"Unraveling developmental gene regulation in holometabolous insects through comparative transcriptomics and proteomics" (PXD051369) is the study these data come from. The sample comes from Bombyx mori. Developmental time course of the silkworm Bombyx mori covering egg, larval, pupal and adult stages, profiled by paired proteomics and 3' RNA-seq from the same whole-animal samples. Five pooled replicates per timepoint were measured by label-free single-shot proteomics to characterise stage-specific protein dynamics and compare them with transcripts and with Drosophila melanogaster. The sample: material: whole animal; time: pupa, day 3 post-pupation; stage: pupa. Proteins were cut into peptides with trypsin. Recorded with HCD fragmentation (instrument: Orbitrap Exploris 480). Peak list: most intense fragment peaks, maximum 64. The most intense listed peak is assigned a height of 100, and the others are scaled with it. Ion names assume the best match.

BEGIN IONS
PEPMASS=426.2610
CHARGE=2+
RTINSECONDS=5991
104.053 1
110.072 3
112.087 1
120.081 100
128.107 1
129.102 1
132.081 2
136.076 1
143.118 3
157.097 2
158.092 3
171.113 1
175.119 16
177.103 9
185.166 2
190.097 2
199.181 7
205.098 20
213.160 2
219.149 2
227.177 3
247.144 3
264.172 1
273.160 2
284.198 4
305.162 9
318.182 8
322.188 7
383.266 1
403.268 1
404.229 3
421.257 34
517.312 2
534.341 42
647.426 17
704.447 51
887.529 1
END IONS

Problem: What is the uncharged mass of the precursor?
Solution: It is 850.507 Da, since (m/z − 1.00728) × 2 gives that value.

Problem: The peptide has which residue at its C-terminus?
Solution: R (arginine).

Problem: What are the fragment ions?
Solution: 175.12 -> y1+, 322.19 -> y2+, 421.26 -> y3+, 534.34 -> y4+, 647.43 -> y5+, 704.45 -> y6+, 205.10 -> b2+, 318.18 -> b3+, 158.09 -> y1-NH3+, 305.16 -> y2-NH3+, 404.23 -> y3-NH3+, 517.31 -> y4-NH3+, 177.10 -> a2+, 143.12 -> internal-GL-CO, 171.11 -> internal-GL, 185.17 -> internal-IV-CO, 199.18 -> internal-LI-CO, 213.16 -> internal-IV, 219.15 -> internal-VF-CO, 227.18 -> internal-LI, 247.14 -> internal-VF, 284.20 -> internal-GLI, 383.27 -> internal-GLIV, 112.09 -> immonium R-NH3, 120.08 -> immonium F

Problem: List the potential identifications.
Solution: FGLIVFR, probability 99%

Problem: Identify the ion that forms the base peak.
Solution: m/z 120.081 corresponds to immonium F, i.e. the immonium ion of phenylalanine.

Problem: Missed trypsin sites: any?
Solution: No site was missed.

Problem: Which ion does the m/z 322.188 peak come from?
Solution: m/z 322.188 is assigned as y2+, that is, the last 2 residues (FR), charge 1+.